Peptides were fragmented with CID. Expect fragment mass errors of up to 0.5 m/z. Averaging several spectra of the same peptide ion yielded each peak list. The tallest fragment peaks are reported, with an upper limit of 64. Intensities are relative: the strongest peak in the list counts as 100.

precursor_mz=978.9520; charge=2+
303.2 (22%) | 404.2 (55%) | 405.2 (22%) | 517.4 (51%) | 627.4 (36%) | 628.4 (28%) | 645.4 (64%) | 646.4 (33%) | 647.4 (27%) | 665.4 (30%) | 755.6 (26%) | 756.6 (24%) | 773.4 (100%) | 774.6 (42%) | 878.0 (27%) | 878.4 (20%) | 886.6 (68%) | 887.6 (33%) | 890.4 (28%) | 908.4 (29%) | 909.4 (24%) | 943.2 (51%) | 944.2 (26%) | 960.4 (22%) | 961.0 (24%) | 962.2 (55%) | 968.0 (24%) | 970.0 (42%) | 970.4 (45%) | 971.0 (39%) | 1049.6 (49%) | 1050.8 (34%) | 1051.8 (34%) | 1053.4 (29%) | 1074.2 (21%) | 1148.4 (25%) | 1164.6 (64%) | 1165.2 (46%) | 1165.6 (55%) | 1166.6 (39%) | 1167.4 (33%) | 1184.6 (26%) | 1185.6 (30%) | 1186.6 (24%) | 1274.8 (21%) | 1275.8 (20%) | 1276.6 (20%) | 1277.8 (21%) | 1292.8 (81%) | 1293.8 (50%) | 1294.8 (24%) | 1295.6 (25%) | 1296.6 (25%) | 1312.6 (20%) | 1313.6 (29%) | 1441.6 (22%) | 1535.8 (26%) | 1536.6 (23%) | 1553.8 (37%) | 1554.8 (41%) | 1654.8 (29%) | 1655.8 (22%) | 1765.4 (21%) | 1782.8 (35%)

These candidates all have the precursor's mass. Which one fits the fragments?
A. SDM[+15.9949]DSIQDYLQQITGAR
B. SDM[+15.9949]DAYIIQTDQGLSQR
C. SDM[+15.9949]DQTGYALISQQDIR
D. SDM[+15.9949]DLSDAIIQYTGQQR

Candidate A: SDM[+15.9949]DSIQDYLQQITGAR.

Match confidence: secure
Fragment annotation: 303.2 y3 | 404.2 y4 | 517.4 y5 | 645.4 y6 | 646.4 y6 iso1 | 665.4 b6 | 773.4 y7 | 774.6 y7 iso1 | 878.0 y15^2 | 886.6 y8 | 887.6 y8 iso1 | 890.4 b8-H2O | 908.4 b8 | 970.4 p-H2O^2 | 1049.6 y9 | 1053.4 b9-H2O | 1164.6 y10 | 1184.6 b10 | 1274.8 y11-H2O | 1275.8 y11-H2O iso1 | 1292.8 y11 | 1293.8 y11 iso1 | 1295.6 b11-NH3 | 1296.6 b11-NH3 iso1 | 1312.6 b11 | 1535.8 b13-H2O | 1553.8 b13 | 1554.8 b13 iso1 | 1654.8 b14 | 1655.8 b14 iso1 | 1782.8 b16